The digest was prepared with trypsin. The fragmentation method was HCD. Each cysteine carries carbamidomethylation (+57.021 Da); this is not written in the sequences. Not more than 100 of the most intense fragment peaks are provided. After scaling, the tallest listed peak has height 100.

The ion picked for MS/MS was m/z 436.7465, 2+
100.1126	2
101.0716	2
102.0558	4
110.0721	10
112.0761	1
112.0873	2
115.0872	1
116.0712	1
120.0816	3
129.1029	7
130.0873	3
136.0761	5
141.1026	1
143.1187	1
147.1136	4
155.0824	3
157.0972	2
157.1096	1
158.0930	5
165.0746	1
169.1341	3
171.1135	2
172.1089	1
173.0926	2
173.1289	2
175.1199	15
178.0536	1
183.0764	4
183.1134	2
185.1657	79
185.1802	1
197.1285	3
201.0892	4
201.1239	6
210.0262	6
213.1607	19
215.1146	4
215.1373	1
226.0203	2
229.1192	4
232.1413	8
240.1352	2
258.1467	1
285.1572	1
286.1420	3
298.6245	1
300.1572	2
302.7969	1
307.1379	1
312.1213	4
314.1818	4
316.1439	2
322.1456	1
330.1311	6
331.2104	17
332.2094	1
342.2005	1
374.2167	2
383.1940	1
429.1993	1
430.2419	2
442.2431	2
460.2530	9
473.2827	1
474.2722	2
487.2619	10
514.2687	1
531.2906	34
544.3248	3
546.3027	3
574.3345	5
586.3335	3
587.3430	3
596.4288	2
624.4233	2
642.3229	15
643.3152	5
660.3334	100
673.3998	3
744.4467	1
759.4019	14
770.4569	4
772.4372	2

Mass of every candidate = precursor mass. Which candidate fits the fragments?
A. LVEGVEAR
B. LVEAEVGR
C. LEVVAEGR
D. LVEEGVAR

B. Matched b and y ion counts: 7 for A, 9 for B, 5 for C and 6 for D.

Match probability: 0.99
Identified fragments: imm E at 102.0558 | imm R-NH3 at 112.0873 | int VG-CO at 129.1029 | int VG at 157.0972 | y1-H2O at 157.1096 | y1-NH3 at 158.0930 | int EA-CO at 173.0926 | y1 at 175.1199 | int EA-H2O at 183.0764 | a2 at 185.1657 | int EA at 201.0892 | int VE-CO at 201.1239 | b2 at 213.1607 | y2-NH3 at 215.1146 | int VE at 229.1192 | y2 at 232.1413 | int EVG at 286.1420 | int VEA at 300.1572 | int EAE-H2O at 312.1213 | y3-NH3 at 314.1818 | int EAE at 330.1311 | y3 at 331.2104 | b3 at 342.2005 | int VEAE at 429.1993 | y4-H2O at 442.2431 | y4 at 460.2530 | y5-NH3 at 514.2687 | y5 at 531.2906 | y6-H2O at 642.3229 | y6 at 660.3334 | y7 at 759.4019